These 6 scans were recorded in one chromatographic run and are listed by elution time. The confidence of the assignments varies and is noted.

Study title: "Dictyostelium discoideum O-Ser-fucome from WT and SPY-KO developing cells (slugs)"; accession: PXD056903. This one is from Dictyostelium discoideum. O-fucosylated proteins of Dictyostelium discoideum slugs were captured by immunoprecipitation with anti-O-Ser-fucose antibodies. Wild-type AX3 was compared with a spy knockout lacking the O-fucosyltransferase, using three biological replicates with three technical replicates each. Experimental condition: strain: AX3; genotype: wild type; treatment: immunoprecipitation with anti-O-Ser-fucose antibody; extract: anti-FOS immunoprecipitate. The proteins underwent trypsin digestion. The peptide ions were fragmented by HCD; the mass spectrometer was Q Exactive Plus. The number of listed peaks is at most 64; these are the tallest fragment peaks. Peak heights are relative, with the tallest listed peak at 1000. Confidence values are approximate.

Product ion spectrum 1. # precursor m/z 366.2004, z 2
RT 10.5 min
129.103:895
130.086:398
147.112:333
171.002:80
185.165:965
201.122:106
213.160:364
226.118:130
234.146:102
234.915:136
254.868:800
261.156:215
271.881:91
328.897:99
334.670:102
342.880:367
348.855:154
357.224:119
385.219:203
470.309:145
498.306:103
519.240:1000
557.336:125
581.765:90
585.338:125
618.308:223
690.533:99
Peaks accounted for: 129.103 y1-H2O | 130.086 y1-NH3 | 147.112 y1 | 185.165 a2 | 201.122 y2-NH3 | 213.160 b2 | 519.240 y5 | 618.308 y6
Sequences that fit:
- LVGDEAK, probability 45%

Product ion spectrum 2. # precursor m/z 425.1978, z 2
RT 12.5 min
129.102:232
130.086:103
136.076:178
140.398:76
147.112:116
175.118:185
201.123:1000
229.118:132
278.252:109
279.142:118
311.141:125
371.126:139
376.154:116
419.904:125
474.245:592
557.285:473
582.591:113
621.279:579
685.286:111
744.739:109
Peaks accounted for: 175.118 y1 | 201.123 a2 | 229.118 b2 | 279.142 y5-CH4SO 2+ | 311.141 y5 2+ | 376.154 b3 | 474.245 y4 | 621.279 y5
Sequences that fit:
- DIM(+15.99)GNQR, probability 55%

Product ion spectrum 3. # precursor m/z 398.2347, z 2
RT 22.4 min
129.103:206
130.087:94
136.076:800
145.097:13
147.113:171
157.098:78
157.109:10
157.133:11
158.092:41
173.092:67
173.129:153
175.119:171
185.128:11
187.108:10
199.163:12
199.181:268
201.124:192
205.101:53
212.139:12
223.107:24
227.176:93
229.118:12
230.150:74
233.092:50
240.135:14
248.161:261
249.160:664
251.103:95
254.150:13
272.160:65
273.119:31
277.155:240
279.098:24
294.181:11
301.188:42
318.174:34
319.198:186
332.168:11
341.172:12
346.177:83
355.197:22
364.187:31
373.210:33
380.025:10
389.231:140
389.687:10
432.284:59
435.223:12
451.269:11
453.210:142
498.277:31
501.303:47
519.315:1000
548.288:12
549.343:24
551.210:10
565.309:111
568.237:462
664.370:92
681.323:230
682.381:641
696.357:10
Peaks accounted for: 129.103 y1-H2O | 130.087 y1-NH3 | 136.076 imm Y | 145.097 AT-CO internal | 147.113 y1 | 157.133 LA-CO internal | 173.092 AT internal | 173.129 SL-CO internal | 185.128 LA internal | 201.124 SL internal | 223.107 YS-CO internal | 230.150 y2-H2O | 233.092 YS-H2O internal | 248.161 y2 | 249.160 a2 | 251.103 YS internal | 254.150 SLA-H2O internal | 272.160 SLA internal | 277.155 b2 | 301.188 y3-H2O | 319.198 y3 | 346.177 b3-H2O | 364.187 b3 | 373.210 SLAT internal | 389.231 parent-H2O 2+ | 432.284 y4 | 435.223 YSLA internal | 501.303 y5-H2O | 519.315 y5 | 664.370 y6-H2O | 682.381 y6
Sequences that fit:
- IYSLATK, probability 98%

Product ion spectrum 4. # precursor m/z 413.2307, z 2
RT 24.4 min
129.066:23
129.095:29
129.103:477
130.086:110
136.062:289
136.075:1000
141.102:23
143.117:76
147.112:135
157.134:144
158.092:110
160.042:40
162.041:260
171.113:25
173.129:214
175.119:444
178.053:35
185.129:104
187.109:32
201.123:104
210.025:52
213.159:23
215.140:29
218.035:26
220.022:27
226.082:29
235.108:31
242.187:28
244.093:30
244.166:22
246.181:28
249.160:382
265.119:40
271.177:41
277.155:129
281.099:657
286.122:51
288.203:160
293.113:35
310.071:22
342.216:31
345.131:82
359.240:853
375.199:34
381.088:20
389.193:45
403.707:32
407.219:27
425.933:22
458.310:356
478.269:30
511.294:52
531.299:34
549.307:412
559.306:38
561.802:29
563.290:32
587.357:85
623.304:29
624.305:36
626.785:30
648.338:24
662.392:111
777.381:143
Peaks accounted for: 129.103 y1-H2O | 130.086 y1-NH3 | 136.075 imm Y | 147.112 y1 | 246.181 y2 | 249.160 a2 | 277.155 b2 | 478.269 y4 | 531.299 y5-H2O | 549.307 y5 | 662.392 y6
Sequences that fit:
- YLATMVK, probability 75%

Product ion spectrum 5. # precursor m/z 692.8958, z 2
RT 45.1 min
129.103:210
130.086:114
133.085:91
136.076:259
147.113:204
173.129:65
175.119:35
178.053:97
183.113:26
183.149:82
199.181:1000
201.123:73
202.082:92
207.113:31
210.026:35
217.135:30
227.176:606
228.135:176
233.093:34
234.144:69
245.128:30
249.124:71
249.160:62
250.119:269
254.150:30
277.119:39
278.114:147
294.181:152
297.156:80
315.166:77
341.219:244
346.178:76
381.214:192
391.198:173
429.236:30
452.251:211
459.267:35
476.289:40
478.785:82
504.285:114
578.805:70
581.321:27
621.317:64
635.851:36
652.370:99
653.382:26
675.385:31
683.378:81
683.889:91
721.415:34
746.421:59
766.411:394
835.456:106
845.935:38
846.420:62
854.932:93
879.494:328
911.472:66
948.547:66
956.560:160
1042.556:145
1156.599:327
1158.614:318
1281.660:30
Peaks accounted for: 129.103 y1-H2O | 130.086 y1-NH3 | 147.113 y1 | 199.181 a2 | 227.176 b2 | 429.236 b4 | 478.785 y8 2+ | 683.889 parent-H2O 2+ | 746.421 y6 | 956.560 y8 | 1158.614 y10
Sequences that fit:
- ILSDPIMNQILK, probability 40%

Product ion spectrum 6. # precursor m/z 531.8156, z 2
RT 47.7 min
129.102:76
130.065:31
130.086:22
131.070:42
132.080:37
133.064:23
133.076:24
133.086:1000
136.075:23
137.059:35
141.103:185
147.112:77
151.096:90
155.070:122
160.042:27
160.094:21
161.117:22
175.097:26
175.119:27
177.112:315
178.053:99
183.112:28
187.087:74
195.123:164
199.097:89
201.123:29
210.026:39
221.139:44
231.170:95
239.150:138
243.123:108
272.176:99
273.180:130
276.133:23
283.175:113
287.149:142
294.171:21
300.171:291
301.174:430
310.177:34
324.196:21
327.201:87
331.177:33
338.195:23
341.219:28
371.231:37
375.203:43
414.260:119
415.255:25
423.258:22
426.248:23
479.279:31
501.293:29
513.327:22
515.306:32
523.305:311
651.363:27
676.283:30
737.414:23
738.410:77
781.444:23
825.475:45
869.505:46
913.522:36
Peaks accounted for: nothing assigned
Sequences that fit: unidentified